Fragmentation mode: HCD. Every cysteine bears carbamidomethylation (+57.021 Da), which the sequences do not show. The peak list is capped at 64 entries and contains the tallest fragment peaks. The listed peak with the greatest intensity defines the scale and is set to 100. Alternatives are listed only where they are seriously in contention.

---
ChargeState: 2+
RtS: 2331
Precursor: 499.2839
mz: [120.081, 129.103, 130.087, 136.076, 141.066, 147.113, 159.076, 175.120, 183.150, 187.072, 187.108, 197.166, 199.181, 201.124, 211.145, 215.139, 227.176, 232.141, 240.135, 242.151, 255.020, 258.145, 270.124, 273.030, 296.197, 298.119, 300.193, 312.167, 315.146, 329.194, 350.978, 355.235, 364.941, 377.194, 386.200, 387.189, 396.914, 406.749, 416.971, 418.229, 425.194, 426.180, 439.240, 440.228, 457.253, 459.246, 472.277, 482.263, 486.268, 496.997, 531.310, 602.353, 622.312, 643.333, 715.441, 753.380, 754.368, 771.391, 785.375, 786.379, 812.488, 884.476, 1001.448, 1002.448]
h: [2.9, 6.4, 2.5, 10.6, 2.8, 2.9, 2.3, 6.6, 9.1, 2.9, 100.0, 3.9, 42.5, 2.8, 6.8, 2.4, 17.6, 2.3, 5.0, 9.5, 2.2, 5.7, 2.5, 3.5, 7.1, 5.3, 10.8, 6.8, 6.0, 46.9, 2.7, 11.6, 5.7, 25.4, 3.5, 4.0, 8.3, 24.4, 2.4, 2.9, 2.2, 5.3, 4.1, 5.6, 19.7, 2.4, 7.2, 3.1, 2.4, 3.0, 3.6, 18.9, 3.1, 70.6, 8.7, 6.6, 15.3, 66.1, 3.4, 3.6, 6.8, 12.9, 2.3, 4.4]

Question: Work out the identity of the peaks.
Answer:
  175.120 y1 +R
  232.141 y2 +G
  329.194 y3 +P
  457.253 y4 +Q
  643.333 y5 +W
  771.391 y6 +Q
  386.200 y6++
  884.476 y7 +L
  227.176 b2 +IL
  355.235 b3 +Q
  312.167 y3-NH3
  439.240 y4-H2O
  440.228 y4-NH3
  754.368 y6-NH3
  199.181 a2
  242.151 LQ internal
  315.146 QW internal

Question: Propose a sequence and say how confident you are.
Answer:
#1 ILQWQPGR [secure]

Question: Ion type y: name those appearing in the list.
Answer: y1, y2, y3, y4, y5, y6 and y7.

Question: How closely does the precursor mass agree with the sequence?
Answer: Calculation gives m/z 499.2825, hence an error of +2.8 ppm.

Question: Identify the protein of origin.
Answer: Interleukin-22 receptor subunit alpha-2 (IL22RA2, Q969J5), residues 44 to 51.

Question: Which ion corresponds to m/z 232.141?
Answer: m/z 232.141 is y2: the last 2 residues (GR), charge 1+.